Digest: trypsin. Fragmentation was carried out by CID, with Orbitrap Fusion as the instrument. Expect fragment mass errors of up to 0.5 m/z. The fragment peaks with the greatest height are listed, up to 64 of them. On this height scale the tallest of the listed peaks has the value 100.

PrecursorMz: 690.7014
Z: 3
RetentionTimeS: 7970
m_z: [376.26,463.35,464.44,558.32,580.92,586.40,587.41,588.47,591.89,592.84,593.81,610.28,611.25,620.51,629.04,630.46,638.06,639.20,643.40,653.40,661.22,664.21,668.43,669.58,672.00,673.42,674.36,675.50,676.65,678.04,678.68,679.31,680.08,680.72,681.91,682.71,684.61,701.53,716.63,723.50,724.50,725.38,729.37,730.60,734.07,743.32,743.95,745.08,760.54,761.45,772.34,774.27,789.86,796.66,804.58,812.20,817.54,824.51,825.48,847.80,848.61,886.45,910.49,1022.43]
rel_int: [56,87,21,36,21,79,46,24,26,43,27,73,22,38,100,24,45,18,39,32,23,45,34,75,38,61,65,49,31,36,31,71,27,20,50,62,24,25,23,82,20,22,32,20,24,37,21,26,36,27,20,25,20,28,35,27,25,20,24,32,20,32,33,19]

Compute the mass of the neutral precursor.
That works out to 2069.082 Da: (m/z − 1.00728) × 3.

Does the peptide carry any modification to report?
Yes - a TMT 6/10/11-plex tag on the N-terminus, carbamidomethylation on C8, oxidation on M11 and a TMT 6/10/11-plex tag on K13.

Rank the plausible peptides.
(tmt)-AWVPINNC(cam)YLM(ox)SK(tmt) - 99%

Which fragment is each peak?
y1 (376.26), y2 (463.35), y3 (610.28), y4 (723.50), y5 (886.45), y7++ (580.92), y8++ (638.06), y10++ (743.32), b3 (586.40), b5 (796.66), b6 (910.49), b8++ (592.84), b9++ (674.36), b11++ (804.58), y10-H2O++ (734.07), a3 (558.32), y2 13C (464.44), y3 13C (611.25), y4 13C (724.50)

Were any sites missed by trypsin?
There are none.